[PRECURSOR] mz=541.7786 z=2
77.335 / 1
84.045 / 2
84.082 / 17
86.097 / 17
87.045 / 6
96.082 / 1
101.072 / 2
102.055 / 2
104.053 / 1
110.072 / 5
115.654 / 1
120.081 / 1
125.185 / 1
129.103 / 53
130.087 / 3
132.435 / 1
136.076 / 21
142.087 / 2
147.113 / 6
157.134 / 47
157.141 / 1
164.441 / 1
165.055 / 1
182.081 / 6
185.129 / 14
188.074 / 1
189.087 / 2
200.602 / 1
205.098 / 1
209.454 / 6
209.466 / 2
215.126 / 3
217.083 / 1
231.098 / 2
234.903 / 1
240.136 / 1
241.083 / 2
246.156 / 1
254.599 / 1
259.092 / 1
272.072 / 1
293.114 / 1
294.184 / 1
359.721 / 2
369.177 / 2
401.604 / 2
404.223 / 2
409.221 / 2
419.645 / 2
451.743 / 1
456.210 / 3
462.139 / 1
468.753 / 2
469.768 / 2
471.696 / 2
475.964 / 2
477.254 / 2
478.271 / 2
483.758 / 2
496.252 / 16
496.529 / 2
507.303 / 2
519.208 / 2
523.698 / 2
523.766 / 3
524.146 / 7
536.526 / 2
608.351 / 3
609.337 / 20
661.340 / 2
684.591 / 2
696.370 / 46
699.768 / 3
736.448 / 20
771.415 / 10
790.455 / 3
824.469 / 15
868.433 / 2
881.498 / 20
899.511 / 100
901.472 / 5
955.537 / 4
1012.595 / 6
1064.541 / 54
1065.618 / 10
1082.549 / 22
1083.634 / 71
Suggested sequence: EEKSISARY, confident, 99%
Modifications: none | Precursor error: +2.1 ppm | Matched intensity: 28% | Species: Homo sapiens | Observed mass: 1081.543 Da
Assignments: 84.045: E-H2O immonium, 84.082: K-NH3 immonium, 86.097: L/I immonium, 102.055: a(1), 136.076: Y immonium, 182.081: y(1), 231.098: a(2), 241.083: b(2)-H2O, 259.092: b(2), 369.177: b(3)-H2O, 404.223: y(7)-NH3++, 409.221: y(3), 456.210: b(4)-H2O, 477.254: y(8)++, 496.252: y(4), 609.337: y(5), 696.370: y(6), 824.469: y(7), 901.472: b(8), 1082.549: p
Likely co-fragmented peptide: AIYGTRKFK (2+, m/z 542.32): 147.113: y(1), 185.129: b(2), 294.184: y(2), 736.448: y(6), 790.455: b(7), 899.511: y(7), 1012.595: y(8)

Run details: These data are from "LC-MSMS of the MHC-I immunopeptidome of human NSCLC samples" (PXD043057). Biological source: Homo sapiens. Recorded for this sample: material: lung tumor tissue; clinical group: non-small cell lung carcinoma; extract: MHC class I immunoprecipitation (W6/32), eluted peptides. Keep in mind that nobody digested this sample with a protease before measuring it. Spectra were acquired on orbitrap.